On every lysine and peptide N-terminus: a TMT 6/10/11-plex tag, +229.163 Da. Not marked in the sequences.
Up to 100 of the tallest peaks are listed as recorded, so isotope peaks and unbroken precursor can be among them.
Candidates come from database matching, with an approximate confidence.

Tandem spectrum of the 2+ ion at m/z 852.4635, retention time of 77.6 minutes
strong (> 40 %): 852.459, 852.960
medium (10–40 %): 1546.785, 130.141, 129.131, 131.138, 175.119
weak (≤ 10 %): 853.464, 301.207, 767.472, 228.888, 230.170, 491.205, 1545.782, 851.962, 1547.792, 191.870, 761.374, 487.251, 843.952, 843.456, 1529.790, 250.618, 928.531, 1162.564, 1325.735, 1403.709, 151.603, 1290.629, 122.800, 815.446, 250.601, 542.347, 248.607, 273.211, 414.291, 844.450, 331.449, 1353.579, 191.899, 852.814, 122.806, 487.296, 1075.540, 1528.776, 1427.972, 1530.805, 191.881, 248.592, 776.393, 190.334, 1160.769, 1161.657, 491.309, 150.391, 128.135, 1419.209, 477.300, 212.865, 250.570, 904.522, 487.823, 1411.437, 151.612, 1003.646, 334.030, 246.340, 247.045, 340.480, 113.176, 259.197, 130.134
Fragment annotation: y1 (175.119); y7 (776.393); y10 (1075.540); y11 (1162.564); y12 (1290.629); y13 (1403.709); b1 (301.207); b2 (414.291); b3 (542.347); b6 (815.446); b7 (928.531); b13 (1529.790); a1 (273.211); parent-H2O^2+ (843.456); parent^2+ (852.459); intact tag (230.170); reporter (128.135); reporter (129.131); reporter (130.134); reporter (130.141); reporter (131.138); parent-H2O^2+ isotope (843.952); parent-H2O^2+ 2nd isotope (844.450); parent^2+ isotope (852.960); parent^2+ 2nd isotope (853.464); b13 isotope (1530.805)
Ranking:
1. ALQSGELQSASLDR - secure
Modifications: only the fixed ones
Theoretical neutral mass: 1702.9053 Da
Error: +4.2 ppm
Intensity explained: 66%
Bond coverage: 7 of 13
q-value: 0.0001
Residues the ladder does not order: G5-E6, Q8-D13

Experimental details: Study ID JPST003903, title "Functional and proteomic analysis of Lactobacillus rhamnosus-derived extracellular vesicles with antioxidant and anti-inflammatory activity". Species of origin: Lacticaseibacillus rhamnosus. Sample conditions: strain: BS-Pro-8 (KCTC 15876BP); material: bacterial vesicles (extracellular vesicles and cell-derived vesicles, pooled); method: TMT 6-plex, nano-LC C18, Orbitrap Exploris 480; tmt channels: extracellular vesicles and cell-derived vesicles. Digestion of the proteins employed trypsin. The experiment used HCD for fragmentation.